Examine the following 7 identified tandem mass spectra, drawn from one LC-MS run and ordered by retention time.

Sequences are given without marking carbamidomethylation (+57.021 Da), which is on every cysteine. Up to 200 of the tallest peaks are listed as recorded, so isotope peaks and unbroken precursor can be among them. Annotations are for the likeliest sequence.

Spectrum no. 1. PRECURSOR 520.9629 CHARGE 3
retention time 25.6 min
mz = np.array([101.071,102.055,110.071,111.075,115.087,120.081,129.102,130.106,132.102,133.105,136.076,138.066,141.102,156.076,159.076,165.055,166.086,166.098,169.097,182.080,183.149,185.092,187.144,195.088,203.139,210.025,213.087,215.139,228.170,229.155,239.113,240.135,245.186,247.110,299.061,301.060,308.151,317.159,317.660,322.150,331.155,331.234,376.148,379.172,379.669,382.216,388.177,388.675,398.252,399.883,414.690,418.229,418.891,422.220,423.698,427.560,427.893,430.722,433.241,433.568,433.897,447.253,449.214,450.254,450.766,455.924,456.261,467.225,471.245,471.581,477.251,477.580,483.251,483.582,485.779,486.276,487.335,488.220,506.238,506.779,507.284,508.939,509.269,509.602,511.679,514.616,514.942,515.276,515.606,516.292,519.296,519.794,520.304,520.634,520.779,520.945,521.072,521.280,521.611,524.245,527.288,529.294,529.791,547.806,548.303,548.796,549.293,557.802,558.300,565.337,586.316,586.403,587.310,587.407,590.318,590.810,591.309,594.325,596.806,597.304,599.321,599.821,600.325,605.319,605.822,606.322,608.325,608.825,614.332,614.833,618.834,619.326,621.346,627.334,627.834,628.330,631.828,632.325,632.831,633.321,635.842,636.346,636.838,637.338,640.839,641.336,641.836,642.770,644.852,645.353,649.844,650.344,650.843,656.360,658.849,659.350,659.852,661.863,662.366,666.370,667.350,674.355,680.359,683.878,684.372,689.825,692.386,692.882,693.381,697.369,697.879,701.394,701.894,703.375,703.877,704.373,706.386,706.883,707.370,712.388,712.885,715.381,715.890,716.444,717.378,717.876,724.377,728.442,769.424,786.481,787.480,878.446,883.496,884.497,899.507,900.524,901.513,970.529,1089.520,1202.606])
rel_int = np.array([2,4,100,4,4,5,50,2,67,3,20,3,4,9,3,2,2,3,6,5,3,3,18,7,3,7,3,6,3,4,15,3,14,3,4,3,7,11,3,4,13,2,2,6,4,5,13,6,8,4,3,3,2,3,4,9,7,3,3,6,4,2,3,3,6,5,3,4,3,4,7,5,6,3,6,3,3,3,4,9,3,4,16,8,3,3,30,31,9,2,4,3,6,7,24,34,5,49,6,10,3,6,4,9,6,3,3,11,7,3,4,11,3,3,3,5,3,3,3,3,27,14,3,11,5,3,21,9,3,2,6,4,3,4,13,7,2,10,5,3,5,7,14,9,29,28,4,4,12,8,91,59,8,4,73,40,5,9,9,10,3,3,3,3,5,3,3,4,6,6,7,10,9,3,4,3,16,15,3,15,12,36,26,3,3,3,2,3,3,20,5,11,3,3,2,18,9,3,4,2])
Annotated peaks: 132.102 y1, 245.186 y2, 667.350 y13^2, 228.170 b2, 728.442 b6, 899.507 b8, 450.254 b8^2, 970.529 b9, 485.779 b9^2, 529.294 b10^2, 557.802 b11^2, 608.325 b12^2, 658.849 b13^2, 715.381 b14^2, 548.796 b11-H2O^2, 599.321 b12-H2O^2, 649.844 b13-H2O^2, 706.386 b14-H2O^2, 515.276 precursor-NH3^3, 133.105 y1 iso1, 486.276 b9^2 iso1, 515.606 precursor-NH3^3 iso1, 529.791 b10^2 iso1, 549.293 b11-H2O^2 iso1, 558.300 b11^2 iso1, 599.821 b12-H2O^2 iso1, 600.325 b12-H2O^2 iso2, 608.825 b12^2 iso1, 650.344 b13-H2O^2 iso1, 650.843 b13-H2O^2 iso2, 659.350 b13^2 iso1, 659.852 b13^2 iso2, 706.883 b14-H2O^2 iso1
Best match: KVTRKDGNASGTTLL, 0.99

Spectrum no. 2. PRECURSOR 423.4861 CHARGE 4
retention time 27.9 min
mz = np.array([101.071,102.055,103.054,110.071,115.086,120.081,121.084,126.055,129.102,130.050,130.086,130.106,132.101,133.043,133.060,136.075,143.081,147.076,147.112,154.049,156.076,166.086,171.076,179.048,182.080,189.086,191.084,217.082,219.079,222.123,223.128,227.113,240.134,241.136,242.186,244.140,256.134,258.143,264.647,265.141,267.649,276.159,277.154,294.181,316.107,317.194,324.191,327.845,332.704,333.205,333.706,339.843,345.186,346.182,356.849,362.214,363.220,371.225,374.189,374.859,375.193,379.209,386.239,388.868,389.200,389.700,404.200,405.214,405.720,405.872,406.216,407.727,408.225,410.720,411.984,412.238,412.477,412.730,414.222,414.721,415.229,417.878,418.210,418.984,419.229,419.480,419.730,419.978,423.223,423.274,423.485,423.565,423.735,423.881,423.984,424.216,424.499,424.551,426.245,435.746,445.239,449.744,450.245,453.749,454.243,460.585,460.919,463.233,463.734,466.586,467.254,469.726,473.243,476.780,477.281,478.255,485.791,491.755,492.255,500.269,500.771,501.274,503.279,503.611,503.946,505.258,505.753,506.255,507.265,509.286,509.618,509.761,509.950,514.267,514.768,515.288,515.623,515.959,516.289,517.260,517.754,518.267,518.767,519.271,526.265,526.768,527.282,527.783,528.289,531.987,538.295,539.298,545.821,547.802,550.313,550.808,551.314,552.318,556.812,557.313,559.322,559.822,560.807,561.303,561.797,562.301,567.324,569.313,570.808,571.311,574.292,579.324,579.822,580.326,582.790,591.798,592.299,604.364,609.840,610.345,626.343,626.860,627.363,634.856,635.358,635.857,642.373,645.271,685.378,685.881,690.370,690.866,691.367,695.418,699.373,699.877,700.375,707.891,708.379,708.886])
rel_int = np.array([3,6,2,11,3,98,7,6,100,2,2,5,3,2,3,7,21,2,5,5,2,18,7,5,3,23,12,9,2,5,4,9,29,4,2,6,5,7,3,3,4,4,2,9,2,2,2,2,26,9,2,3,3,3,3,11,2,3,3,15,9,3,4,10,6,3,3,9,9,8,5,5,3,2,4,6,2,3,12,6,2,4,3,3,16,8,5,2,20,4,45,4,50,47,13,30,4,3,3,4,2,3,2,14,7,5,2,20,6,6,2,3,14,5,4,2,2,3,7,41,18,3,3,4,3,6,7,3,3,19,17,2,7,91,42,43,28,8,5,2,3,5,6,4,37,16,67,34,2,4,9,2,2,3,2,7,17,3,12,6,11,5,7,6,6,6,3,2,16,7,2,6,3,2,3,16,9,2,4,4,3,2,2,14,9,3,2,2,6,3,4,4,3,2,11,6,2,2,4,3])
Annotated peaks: 166.086 y1, 294.181 y2, 551.314 y4, 276.159 y4^2, 332.704 y5^2, 559.322 y9^2, 609.840 y10^2, 244.140 b2, 345.186 b3, 473.243 b4, 574.292 b5, 414.222 b7^2, 449.744 b8^2, 514.267 b9^2, 570.808 b10^2, 634.856 b11^2, 699.373 b12^2, 466.586 b12^3, 509.286 b13^3, 277.154 y2-NH3, 405.214 y3-H2O, 267.649 y4-NH3^2, 324.191 y5-NH3^2, 550.313 y9-H2O^2, 550.808 y9-NH3^2, 227.113 b2-NH3, 405.720 b7-NH3^2, 505.258 b9-H2O^2, 505.753 b9-NH3^2, 561.797 b10-H2O^2, 626.343 b11-NH3^2, 690.370 b12-H2O^2, 317.194 a3, 418.984 precursor-H2O^4, 419.229 precursor-NH3^4, 423.485 precursor^4, 371.225 int(ELK), 386.239 int(KEK), 426.245 int(TPRA), 454.243 int(PRAE), 500.269 int(ELKE), 567.324 int(PRAEL), 695.418 int(PRAELK), 101.071 immonium Q, 102.055 immonium E, 120.081 immonium F, 121.084 immonium F iso1, 333.205 y5^2 iso1, 333.706 y5^2 iso2, 406.216 y3-H2O iso1, 414.721 b7^2 iso1, 419.480 precursor-NH3^4 iso1, 419.730 precursor-NH3^4 iso2, 419.978 precursor-NH3^4 iso3, 423.735 precursor^4 iso1, 423.984 precursor^4 iso2, 450.245 b8^2 iso1, 501.274 int(ELKE) iso1, 506.255 b9-NH3^2 iso1, 509.618 b13^3 iso1, 509.950 b13^3 iso2, 514.768 b9^2 iso1, 552.318 y4 iso1, 559.822 y9^2 iso1, 562.301 b10-H2O^2 iso1, 571.311 b10^2 iso1, 610.345 y10^2 iso1, 635.358 b11^2 iso1, 635.857 b11^2 iso2, 690.866 b12-H2O^2 iso1, 691.367 b12-H2O^2 iso2, 699.877 b12^2 iso1, 700.375 b12^2 iso2
Best match: SRTQTPRAELKEKF, 0.99
Organism: Homo sapiens

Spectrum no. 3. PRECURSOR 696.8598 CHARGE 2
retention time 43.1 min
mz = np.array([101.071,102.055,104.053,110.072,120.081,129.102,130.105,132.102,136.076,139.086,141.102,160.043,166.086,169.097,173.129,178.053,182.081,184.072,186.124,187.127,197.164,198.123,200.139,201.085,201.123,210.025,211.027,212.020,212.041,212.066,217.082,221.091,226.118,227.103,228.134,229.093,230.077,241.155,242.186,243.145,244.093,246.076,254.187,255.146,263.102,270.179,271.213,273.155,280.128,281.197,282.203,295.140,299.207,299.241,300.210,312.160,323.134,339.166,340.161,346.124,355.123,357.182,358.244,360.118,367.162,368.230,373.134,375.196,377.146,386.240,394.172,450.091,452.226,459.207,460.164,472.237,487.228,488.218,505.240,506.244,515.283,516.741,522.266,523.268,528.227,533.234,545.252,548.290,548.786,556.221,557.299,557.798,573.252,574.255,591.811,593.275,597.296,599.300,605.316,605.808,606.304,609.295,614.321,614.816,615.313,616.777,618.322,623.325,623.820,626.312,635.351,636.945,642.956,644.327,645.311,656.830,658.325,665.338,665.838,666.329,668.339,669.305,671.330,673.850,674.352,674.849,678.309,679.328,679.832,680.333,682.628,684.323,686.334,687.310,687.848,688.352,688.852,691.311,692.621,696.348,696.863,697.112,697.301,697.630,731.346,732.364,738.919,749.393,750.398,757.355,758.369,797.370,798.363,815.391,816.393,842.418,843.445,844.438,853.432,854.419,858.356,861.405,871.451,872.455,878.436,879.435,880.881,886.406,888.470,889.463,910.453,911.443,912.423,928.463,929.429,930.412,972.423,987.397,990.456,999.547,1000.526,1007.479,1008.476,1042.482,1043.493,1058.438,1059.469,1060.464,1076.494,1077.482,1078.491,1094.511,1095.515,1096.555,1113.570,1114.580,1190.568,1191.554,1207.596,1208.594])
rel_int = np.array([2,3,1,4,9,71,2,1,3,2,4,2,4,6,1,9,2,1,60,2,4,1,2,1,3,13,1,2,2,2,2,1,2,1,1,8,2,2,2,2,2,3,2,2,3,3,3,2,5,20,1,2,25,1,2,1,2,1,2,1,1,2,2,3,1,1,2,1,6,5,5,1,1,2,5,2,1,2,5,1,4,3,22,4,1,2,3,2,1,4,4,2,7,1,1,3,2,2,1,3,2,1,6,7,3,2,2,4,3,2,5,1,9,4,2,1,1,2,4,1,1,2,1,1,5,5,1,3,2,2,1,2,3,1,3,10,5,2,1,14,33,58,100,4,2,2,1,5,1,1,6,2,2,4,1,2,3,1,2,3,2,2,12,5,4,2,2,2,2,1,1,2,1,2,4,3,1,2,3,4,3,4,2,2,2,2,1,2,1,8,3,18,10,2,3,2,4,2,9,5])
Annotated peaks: 166.086 y1, 280.128 y2, 394.172 y3, 522.266 y4, 635.351 y5, 749.393 y6, 878.436 y7, 1007.479 y8, 1094.511 y9, 1207.596 y10, 186.124 b2, 299.207 b3, 386.240 b4, 515.283 b5, 644.327 b6, 758.369 b7, 871.451 b8, 999.547 b9, 557.299 b10^2, 614.321 b11^2, 263.102 y2-NH3, 377.146 y3-NH3, 505.240 y4-NH3, 618.322 y5-NH3, 732.364 y6-NH3, 861.405 y7-NH3, 990.456 y8-NH3, 1076.494 y9-H2O, 1077.482 y9-NH3, 1190.568 y10-NH3, 169.097 b2-NH3, 281.197 b3-H2O, 368.230 b4-H2O, 626.312 b6-H2O, 854.419 b8-NH3, 1096.555 b10-NH3, 548.290 b10-H2O^2, 605.316 b11-H2O^2, 605.808 b11-NH3^2, 271.213 a3, 358.244 a4, 687.848 precursor-H2O^2, 688.352 precursor-NH3^2, 696.863 precursor^2, 173.129 int(IS-CO), 200.139 int(NI-CO), 201.123 int(IS), 217.082 int(SE), 228.134 int(NI), 229.093 int(NN), 242.186 int(KI), 243.145 int(KN), 244.093 int(EN), 346.124 int(SEE), 355.123 int(EEN-H2O), 373.134 int(EEN), 459.207 int(ISEE), 460.164 int(SEEN), 102.055 immonium E, 120.081 immonium F, 187.127 b2 iso1, 282.203 b3-H2O iso1, 300.210 b3 iso1, 506.244 y4-NH3 iso1, 523.268 y4 iso1, 557.798 b10^2 iso1, 606.304 b11-NH3^2 iso1, 688.852 precursor-NH3^2 iso1, 750.398 y6 iso1, 872.455 b8 iso1, 879.435 y7 iso1, 1008.476 y8 iso1, 1078.491 y9-NH3 iso1, 1095.515 y9 iso1, 1208.594 y10 iso1
Best match: GKISEENIKNNF, 0.99
Organism: Homo sapiens

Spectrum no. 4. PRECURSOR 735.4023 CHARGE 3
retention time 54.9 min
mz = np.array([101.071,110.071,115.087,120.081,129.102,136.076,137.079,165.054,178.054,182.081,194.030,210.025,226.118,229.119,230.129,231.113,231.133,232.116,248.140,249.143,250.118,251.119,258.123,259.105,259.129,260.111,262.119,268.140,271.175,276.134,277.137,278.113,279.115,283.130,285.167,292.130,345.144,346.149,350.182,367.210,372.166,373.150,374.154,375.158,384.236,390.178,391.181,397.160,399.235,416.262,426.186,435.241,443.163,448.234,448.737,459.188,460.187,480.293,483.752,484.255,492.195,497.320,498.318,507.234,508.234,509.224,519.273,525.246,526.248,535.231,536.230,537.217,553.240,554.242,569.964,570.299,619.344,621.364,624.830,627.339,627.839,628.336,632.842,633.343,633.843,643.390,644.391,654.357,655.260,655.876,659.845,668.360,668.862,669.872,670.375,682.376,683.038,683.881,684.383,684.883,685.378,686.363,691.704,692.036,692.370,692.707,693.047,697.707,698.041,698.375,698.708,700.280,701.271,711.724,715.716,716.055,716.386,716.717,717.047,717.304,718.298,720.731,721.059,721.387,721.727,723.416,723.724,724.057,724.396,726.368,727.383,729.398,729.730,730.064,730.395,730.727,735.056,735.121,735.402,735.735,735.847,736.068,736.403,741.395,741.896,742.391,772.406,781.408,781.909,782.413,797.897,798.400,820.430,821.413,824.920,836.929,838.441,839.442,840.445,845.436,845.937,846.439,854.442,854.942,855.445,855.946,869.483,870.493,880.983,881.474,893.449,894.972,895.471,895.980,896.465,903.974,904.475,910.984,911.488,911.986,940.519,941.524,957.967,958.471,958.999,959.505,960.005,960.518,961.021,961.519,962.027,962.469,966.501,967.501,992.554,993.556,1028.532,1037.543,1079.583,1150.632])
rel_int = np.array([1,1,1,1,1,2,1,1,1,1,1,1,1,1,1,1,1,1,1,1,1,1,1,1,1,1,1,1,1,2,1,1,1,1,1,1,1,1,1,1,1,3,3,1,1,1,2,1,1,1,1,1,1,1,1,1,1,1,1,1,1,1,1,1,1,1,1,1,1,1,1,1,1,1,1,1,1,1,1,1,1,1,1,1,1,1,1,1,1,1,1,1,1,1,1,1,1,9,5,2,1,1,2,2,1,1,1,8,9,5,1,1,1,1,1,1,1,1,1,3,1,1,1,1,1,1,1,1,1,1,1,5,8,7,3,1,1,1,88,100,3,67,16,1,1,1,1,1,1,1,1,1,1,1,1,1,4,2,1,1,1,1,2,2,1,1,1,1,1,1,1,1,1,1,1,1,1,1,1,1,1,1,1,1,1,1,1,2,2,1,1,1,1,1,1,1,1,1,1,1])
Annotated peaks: 416.262 y3, 643.390 y5, 869.483 y7, 435.241 y7^2, 940.519 y8, 683.881 y13^2, 741.395 y14^2, 854.442 y16^2, 910.984 y17^2, 960.518 y18^2, 285.167 b2, 384.236 b3, 497.320 b4, 723.416 b6, 838.441 b7, 448.234 b8^2, 966.501 b9, 483.752 b9^2, 1037.543 b10, 519.273 b10^2, 632.842 b12^2, 668.360 b13^2, 781.408 b15^2, 845.436 b16^2, 894.972 b17^2, 958.999 b18^2, 271.175 y2-NH3, 399.235 y3-NH3, 1150.632 y10-NH3, 845.937 y16-NH3^2, 268.140 b2-NH3, 367.210 b3-NH3, 480.293 b4-NH3, 820.430 b7-H2O, 821.413 b7-NH3, 659.845 b13-NH3^2, 772.406 b15-H2O^2, 836.929 b16-NH3^2, 1028.532 b19-NH3^2, 101.071 a1, 729.398 precursor-H2O^3, 729.730 precursor-NH3^3, 735.402 precursor^3, 448.737 b8^2 iso1, 484.255 b9^2 iso1, 633.343 b12^2 iso1, 633.843 b12^2 iso2, 644.391 y5 iso1, 668.862 b13^2 iso1, 684.383 y13^2 iso1, 684.883 y13^2 iso2, 730.064 precursor-NH3^3 iso1, 730.395 precursor-NH3^3 iso2, 730.727 precursor-NH3^3 iso3, 735.735 precursor^3 iso1, 736.068 precursor^3 iso2, 736.403 precursor^3 iso3, 741.896 y14^2 iso1, 742.391 y14^2 iso2, 781.909 b15^2 iso1, 782.413 b15^2 iso2, 839.442 b7 iso1, 840.445 b7 iso2, 846.439 y16-NH3^2 iso1, 854.942 y16^2 iso1, 855.445 y16^2 iso2, 855.946 y16^2 iso3, 870.493 y7 iso1, 895.471 b17^2 iso1, 895.980 b17^2 iso2, 911.488 y17^2 iso1, 911.986 y17^2 iso2, 941.524 y8 iso1, 959.505 b18^2 iso1, 960.005 b18^2 iso2, 961.021 y18^2 iso1, 961.519 y18^2 iso2, 962.027 y18^2 iso3, 967.501 b9 iso1
Best match: QRVIPEDGAAARAPEQVQRL, 0.99
Organism: Homo sapiens

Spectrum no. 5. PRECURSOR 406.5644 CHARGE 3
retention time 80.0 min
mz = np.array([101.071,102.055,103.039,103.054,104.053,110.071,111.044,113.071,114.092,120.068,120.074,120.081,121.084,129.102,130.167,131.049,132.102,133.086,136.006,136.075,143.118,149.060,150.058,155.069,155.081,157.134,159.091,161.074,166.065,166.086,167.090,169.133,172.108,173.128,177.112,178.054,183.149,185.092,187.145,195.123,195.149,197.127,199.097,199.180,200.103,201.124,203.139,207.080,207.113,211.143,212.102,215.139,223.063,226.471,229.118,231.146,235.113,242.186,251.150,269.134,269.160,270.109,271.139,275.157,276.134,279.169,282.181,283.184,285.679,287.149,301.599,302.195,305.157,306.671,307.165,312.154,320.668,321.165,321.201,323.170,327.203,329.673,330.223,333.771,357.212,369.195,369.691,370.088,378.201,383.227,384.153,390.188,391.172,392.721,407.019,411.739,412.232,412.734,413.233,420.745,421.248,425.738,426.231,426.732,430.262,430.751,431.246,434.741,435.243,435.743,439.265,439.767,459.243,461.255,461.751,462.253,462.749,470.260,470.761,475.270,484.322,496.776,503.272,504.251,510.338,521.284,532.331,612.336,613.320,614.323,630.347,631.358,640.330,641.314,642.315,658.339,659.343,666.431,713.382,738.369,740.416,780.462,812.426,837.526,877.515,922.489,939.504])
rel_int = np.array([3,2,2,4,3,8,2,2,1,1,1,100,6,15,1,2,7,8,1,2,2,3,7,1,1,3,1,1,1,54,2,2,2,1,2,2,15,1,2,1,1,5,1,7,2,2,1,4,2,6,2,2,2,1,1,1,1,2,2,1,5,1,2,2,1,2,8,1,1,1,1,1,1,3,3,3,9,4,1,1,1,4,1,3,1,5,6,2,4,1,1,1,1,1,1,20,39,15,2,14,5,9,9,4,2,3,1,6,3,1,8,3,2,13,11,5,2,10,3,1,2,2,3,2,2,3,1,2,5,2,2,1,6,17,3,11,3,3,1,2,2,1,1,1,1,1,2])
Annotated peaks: 166.086 y1, 279.169 y2, 200.103 b2, 271.139 b3, 521.284 b5, 658.339 b6, 329.673 b6^2, 378.201 b7^2, 434.741 b8^2, 939.504 b9, 470.260 b9^2, 390.188 b4-H2O, 391.172 b4-NH3, 503.272 b5-H2O, 504.251 b5-NH3, 640.330 b6-H2O, 641.314 b6-NH3, 320.668 b6-H2O^2, 321.165 b6-NH3^2, 738.369 b7-NH3, 369.195 b7-H2O^2, 369.691 b7-NH3^2, 425.738 b8-H2O^2, 426.231 b8-NH3^2, 922.489 b9-NH3, 461.255 b9-H2O^2, 461.751 b9-NH3^2, 101.071 a1, 172.108 a2, 630.347 a6, 183.149 int(PI-CO), 211.143 int(PI), 251.150 int(HL), 282.181 int(PIA), 459.243 int(AHLH), 110.071 immonium H, 120.081 immonium F, 121.084 immonium F iso1, 167.090 y1 iso1, 283.184 int(PIA) iso1, 426.732 b8-NH3^2 iso1, 435.243 b8^2 iso1, 435.743 b8^2 iso2, 462.253 b9-NH3^2 iso1, 470.761 b9^2 iso1, 642.315 b6-NH3 iso1, 659.343 b6 iso1
Best match: QAAHLHPIAIF, 0.99
Organism: Homo sapiens

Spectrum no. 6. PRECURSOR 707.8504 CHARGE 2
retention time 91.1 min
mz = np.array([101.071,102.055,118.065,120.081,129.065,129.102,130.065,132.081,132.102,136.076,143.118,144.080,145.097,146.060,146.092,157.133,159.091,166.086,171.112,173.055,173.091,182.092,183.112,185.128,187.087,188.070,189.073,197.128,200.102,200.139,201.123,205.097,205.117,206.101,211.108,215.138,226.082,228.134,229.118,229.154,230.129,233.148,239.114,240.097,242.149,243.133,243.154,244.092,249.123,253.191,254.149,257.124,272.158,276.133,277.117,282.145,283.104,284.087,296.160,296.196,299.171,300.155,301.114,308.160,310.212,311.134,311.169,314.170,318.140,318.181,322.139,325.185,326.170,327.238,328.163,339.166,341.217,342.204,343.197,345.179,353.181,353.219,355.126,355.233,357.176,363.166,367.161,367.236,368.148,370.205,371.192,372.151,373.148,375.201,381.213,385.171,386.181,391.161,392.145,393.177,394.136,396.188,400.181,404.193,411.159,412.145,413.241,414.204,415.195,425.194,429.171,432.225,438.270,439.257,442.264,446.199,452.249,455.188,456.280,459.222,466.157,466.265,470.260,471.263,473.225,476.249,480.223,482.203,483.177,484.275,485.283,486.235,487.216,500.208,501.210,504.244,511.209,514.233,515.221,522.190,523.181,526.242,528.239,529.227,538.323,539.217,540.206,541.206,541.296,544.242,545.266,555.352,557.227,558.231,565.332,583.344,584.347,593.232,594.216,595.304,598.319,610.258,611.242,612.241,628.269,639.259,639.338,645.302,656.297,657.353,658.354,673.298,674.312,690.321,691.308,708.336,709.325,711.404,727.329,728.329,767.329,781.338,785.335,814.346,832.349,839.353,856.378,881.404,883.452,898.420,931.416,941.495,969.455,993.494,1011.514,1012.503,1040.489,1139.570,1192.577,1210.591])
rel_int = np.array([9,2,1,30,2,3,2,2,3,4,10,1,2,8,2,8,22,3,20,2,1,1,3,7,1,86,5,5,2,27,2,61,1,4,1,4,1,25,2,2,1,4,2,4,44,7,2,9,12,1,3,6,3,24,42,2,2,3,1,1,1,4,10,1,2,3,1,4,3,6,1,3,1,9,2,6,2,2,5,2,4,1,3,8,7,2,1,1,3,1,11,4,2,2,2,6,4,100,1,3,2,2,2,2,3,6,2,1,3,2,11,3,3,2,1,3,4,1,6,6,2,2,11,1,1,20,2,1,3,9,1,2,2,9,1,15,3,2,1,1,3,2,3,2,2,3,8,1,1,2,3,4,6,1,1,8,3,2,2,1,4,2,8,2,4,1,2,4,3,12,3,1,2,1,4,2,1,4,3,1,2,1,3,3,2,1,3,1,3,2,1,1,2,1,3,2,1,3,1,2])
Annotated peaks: 205.097 y1, 276.133 y2, 404.193 y3, 832.349 y7, 931.416 y8, 171.112 b2, 242.149 b3, 355.233 b4, 484.275 b5, 583.344 b6, 711.404 b7, 883.452 b9, 1011.514 b10, 1139.570 b11, 187.087 y1-H2O, 386.181 y3-H2O, 515.221 y4-NH3, 814.346 y7-H2O, 466.265 b5-H2O, 565.332 b6-H2O, 993.494 b10-H2O, 143.118 a2, 327.238 a4, 456.280 a5, 555.352 a6, 296.160 int(AIE-H2O), 301.114 int(QGD), 314.170 int(AIE), 328.163 int(QQA), 339.166 int(EVQ-H2O), 342.204 int(IEV), 357.176 int(EVQ), 372.151 int(DQQ), 400.181 int(VQGD), 413.241 int(AIEV), 429.171 int(QGDQ), 470.260 int(IEVQ), 101.071 immonium Q, 102.055 immonium E, 159.091 immonium W, 206.101 y1 iso1, 243.154 b3 iso1, 471.263 int(IEVQ) iso1, 485.283 b5 iso1, 584.347 b6 iso1
Best match: GLAIEVQGDQQAW, 0.99

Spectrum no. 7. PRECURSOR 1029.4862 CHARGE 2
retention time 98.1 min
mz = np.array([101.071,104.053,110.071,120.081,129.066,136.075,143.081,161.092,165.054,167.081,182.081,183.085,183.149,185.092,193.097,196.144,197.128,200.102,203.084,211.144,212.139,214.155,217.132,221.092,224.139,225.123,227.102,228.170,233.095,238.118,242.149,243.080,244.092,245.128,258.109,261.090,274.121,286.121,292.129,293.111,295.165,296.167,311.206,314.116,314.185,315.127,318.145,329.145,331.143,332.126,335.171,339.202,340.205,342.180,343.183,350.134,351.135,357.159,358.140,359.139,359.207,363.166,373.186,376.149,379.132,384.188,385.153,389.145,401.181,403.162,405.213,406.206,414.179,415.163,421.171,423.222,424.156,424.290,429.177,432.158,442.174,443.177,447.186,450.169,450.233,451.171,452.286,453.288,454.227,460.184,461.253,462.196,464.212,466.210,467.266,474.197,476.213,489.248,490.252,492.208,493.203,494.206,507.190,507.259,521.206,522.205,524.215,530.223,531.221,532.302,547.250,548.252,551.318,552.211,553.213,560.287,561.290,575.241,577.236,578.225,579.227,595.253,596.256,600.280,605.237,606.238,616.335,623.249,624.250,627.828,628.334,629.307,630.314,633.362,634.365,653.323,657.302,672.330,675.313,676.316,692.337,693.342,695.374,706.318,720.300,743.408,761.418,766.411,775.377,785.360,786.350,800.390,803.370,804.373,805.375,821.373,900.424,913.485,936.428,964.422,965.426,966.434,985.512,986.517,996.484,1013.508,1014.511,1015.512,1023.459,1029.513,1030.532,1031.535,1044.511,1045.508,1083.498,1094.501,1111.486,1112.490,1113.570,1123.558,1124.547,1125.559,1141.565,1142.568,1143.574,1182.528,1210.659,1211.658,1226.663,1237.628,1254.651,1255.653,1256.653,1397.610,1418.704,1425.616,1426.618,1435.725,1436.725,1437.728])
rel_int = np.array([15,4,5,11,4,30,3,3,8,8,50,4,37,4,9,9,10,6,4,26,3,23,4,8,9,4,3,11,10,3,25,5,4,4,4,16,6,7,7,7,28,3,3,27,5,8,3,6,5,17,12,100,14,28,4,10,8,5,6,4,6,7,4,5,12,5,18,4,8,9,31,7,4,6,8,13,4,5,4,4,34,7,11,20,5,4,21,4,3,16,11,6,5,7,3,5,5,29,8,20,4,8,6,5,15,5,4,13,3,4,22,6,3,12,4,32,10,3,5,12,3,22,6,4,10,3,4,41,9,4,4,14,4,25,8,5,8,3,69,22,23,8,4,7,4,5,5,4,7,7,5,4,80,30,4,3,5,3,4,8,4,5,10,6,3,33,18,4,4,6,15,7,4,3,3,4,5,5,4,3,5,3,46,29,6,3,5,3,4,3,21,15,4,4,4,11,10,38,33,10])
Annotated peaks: 182.081 y1, 295.165 y2, 423.222 y3, 633.362 y5, 761.418 y6, 1435.725 y12, 261.090 b2, 332.126 b3, 403.162 b4, 460.184 b5, 623.249 b6, 720.300 b7, 964.422 b9, 1111.486 b10, 1182.528 b11, 1425.616 b13, 405.213 y3-H2O, 616.335 y5-NH3, 1418.704 y12-NH3, 243.080 b2-H2O, 314.116 b3-H2O, 385.153 b4-H2O, 442.174 b5-H2O, 605.237 b6-H2O, 233.095 a2, 595.253 a6, 936.428 a9, 1083.498 a10, 1397.610 a13, 200.102 int(AAG), 274.121 int(MAA), 292.129 int(AGY), 315.127 int(ADQ), 318.145 int(GYP), 331.143 int(MAAG), 339.202 int(QPI), 342.180 int(PPF), 363.166 int(AAGY), 452.286 int(PIQI), 454.227 int(DQPI), 462.196 int(FADQ), 489.248 int(PPFF), 560.287 int(PPFFA), 675.313 int(PPFFAD), 706.318 int(PFFADQ), 101.071 immonium Q, 104.053 immonium M, 120.081 immonium F, 136.075 immonium Y, 183.085 y1 iso1, 296.167 y2 iso1, 340.205 int(QPI) iso1, 343.183 int(PPF) iso1, 443.177 b5-H2O iso1, 453.288 int(PIQI) iso1, 490.252 int(PPFF) iso1, 561.290 int(PPFFA) iso1, 596.256 a6 iso1, 606.238 b6-H2O iso1, 624.250 b6 iso1, 634.365 y5 iso1, 676.316 int(PPFFAD) iso1, 965.426 b9 iso1, 966.434 b9 iso2, 1112.490 b10 iso1, 1426.618 b13 iso1, 1436.725 y12 iso1, 1437.728 y12 iso2
Best match: EMAAGYPPFFADQPIQIY, 0.99

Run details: The biological source of the sample is Homo sapiens. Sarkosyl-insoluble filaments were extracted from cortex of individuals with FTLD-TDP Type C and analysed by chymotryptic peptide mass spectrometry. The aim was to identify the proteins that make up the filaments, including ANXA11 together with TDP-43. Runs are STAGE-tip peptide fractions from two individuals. Sample conditions: material: prefrontal cortex, sarkosyl-insoluble filament extract; clinical group: FTLD-TDP type C; extract: sarkosyl-insoluble, chymotrypsin digest; fraction: 2. Proteins were proteolysed with chymotrypsin. MS2 spectra: HCD, acquired on Q Exactive Plus.